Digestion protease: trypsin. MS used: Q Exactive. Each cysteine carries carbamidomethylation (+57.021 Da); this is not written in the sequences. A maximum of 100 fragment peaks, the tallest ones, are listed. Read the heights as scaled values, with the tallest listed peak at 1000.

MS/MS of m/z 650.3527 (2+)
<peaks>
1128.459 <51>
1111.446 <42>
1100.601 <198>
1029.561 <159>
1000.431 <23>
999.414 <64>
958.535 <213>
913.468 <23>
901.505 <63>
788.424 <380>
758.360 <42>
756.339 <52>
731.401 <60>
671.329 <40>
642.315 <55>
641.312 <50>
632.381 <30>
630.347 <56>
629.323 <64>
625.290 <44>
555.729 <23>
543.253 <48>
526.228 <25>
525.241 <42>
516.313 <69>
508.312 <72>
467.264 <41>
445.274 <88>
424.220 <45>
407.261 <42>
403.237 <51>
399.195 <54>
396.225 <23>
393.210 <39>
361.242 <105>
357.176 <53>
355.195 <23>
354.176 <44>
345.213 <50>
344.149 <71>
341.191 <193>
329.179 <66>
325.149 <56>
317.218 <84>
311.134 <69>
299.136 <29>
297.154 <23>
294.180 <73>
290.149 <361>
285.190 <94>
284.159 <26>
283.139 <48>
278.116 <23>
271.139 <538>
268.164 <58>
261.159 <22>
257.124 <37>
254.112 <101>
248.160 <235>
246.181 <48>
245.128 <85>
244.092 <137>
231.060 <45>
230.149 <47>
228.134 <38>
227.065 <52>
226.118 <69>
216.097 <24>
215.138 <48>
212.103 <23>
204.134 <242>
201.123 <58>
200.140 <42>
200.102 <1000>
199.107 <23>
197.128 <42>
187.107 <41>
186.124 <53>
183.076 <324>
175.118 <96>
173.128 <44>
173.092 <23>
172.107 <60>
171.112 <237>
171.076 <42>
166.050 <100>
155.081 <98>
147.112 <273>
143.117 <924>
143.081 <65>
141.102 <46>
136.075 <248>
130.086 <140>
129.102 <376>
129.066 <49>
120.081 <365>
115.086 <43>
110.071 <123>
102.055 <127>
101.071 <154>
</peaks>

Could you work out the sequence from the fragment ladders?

A precursor at m/z 650.3527 with charge 2+ means a neutral mass of 1298.691 Da.

Beginning at water plus a proton (19.018), read the y ions from the C-terminus:
y1 147.112: +128.094 = K
y2 246.181: +99.069 = V
y3 317.218: +71.037 = A
y4 445.274: +128.056 = Q
y5 516.313: +71.039 = A
y6 630.347: +114.034 = N
y7 731.401: +101.054 = T
y8 788.424: +57.023 = G
y9 901.505: +113.081 = L/I
y10 958.535: +57.030 = G
y11 1029.561: +71.026 = A
y12 1100.601: +71.040 = A
MH+ exceeds the last y ion by 199.10, corresponding to possibly A + Q

With a proton (1.007) as the starting point, the b ladder from the N-terminus reads:
b2 200.102: +199.095 = possibly A + Q
b3 271.139: +71.037 = A
b? 399.195: +128.056 = possibly Q, or A + G

The steps fix [199.095]AAGLGTNAQAVK, where a mass stands for residues that they leave open. Read L as L or I.

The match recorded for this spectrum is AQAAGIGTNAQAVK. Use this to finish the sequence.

Gap 199.095 -> AQ (199.096)
Its calculated mass is 1298.694 Da, and the precursor gives 1298.691.

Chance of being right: 99%
Fragment matches:
147.112,y1
246.181,y2
317.218,y3
445.274,y4
516.313,y5
630.347,y6
731.401,y7
788.424,y8
901.505,y9
958.535,y10
1029.561,y11
1100.601,y12
200.102,b2
271.139,b3
399.195,b5
129.102,y1-H2O
130.086,y1-NH3
183.076,b2-NH3
254.112,b3-NH3
325.149,b4-NH3
172.107,a2
228.134,int GIG
329.179,int GIGT
101.071,imm Q